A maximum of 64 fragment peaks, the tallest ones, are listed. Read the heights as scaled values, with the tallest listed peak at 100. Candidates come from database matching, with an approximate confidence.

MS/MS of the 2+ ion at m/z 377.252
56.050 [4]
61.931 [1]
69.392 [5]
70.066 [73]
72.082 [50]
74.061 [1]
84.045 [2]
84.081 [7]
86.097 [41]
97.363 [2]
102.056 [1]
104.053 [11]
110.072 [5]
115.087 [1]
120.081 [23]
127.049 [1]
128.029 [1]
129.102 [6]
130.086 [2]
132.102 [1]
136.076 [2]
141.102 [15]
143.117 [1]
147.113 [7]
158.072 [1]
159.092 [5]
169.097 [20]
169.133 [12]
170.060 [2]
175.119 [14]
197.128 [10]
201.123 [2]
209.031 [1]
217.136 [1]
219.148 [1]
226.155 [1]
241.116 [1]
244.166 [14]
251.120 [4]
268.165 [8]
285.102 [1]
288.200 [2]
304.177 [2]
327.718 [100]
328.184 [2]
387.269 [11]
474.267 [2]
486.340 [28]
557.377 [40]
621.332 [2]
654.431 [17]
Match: VPAVVLR (99%)
PTMs: none; Chemical formula: C35H64N10O8; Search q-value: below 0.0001; From protein: TIGR02281 family clan AA aspartic protease (Pden_0905, A1B0H2); Location: 155-161; Taxon: Paracoccus denitrificans; Order taken from the database: none
Fragment assignments:
56.050 [4] <?>
61.931 [1] <?>
69.392 [5] <?>
70.066 [73] <Imm-P>
72.082 [50] <Imm-V>
74.061 [1] <?>
84.045 [2] <?>
84.081 [7] <?>
86.097 [41] <Imm-L/I>
97.363 [2] <?>
102.056 [1] <?>
104.053 [11] <?>
110.072 [5] <?>
115.087 [1] <?>
120.081 [23] <?>
127.049 [1] <?>
128.029 [1] <?>
129.102 [6] <?>
130.086 [2] <?>
132.102 [1] <?>
136.076 [2] <?>
141.102 [15] <int(PA-28)>
143.117 [1] <?>
147.113 [7] <?>
158.072 [1] <?>
159.092 [5] <?>
169.097 [20] <int(PA)>
169.133 [12] <a2>
170.060 [2] <?>
175.119 [14] <y1>
197.128 [10] <b2>
201.123 [2] <?>
209.031 [1] <?>
217.136 [1] <?>
219.148 [1] <?>
226.155 [1] <?>
241.116 [1] <?>
244.166 [14] <?>
251.120 [4] <?>
268.165 [8] <b3>
285.102 [1] <?>
288.200 [2] <y2>
304.177 [2] <?>
327.718 [100] <y6^2>
328.184 [2] <?>
387.269 [11] <y3>
474.267 [2] <?>
486.340 [28] <y4>
557.377 [40] <y5>
621.332 [2] <?>
654.431 [17] <y6>

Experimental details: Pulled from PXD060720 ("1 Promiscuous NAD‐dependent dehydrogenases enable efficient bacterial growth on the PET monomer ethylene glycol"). Organism: Paracoccus denitrificans SD1. Proteins were proteolysed with trypsin. The mass spectrometer used was Orbitrap Exploris 480, with HCD as the fragmentation method.